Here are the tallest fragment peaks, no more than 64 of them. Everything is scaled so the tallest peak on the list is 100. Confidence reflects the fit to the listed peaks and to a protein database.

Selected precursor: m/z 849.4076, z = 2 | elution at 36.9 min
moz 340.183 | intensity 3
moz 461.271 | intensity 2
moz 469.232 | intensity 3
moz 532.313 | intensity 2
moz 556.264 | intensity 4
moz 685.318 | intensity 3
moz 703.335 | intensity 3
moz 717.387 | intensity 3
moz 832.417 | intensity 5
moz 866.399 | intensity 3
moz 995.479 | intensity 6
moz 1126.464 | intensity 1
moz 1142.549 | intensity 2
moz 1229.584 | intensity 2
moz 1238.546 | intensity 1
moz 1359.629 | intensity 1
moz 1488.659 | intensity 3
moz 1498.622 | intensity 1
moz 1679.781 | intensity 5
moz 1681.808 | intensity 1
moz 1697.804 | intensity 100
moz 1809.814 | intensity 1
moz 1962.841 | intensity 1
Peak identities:
mz,ion
461.271,y4
532.313,y5
717.387,y7
832.417,y8
995.479,y9
1142.549,y10
1229.584,y11
340.183,b3
469.232,b4
556.264,b5
703.335,b6
866.399,b7
685.318,b6-18
1697.804,prec
Top candidate: PIEESFYDNAANLSK
Certainty: secure, 99%
Matched intensity: 89%
Backbone bonds with an ion: 8 of 14
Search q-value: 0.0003
Observed mass: 1696.801 Da
Order not fixed by the main ion series: P1-E3, N9-A10, N12-K15

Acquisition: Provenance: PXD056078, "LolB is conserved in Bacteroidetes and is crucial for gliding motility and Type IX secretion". Species of origin: Flavobacterium johnsoniae. The enzyme used for digestion was trypsin. Tandem mass spectra were obtained on timsTOF Pro.